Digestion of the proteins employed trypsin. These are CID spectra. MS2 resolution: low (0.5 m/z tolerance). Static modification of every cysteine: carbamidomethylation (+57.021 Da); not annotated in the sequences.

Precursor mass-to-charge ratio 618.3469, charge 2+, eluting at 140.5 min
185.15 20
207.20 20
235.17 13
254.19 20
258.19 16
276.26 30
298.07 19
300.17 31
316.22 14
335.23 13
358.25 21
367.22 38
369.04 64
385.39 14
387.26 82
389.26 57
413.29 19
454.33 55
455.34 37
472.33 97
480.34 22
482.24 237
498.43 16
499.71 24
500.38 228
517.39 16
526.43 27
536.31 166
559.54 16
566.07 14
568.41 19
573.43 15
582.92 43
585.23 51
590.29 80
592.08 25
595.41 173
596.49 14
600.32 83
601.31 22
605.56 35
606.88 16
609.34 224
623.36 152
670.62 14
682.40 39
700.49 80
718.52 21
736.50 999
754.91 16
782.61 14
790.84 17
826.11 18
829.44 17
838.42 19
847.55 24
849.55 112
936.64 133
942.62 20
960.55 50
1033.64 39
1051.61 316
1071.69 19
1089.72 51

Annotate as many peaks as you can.
y2+: 276.26
y3+: 389.26
y4+: 536.31
y5+: 623.36
y6+: 736.50
y7+: 849.55
y8+: 936.64
y9+: 1051.61
y9++: 526.43
y10++: 582.92
b2+: 185.15
b3+: 300.17
b4+: 387.26
b5+: 500.38
b7+: 700.49
b8+: 847.55
b9+: 960.55
b10+: 1089.72
y6-H2O+: 718.52
y9-H2O+: 1033.64
b5-H2O+: 482.24
b6-H2O+: 595.41
b7-H2O+: 682.40
b9-H2O+: 942.62
a5+: 472.33
precursor-H2O++: 609.34
b6-H2O+ iso1: 596.49

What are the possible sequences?
ALDSILSFLEK, very strong

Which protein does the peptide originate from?
Capsular polysaccharide biosynthesis protein CapO (capO, A0A0H3K6C8), residues 100 to 110.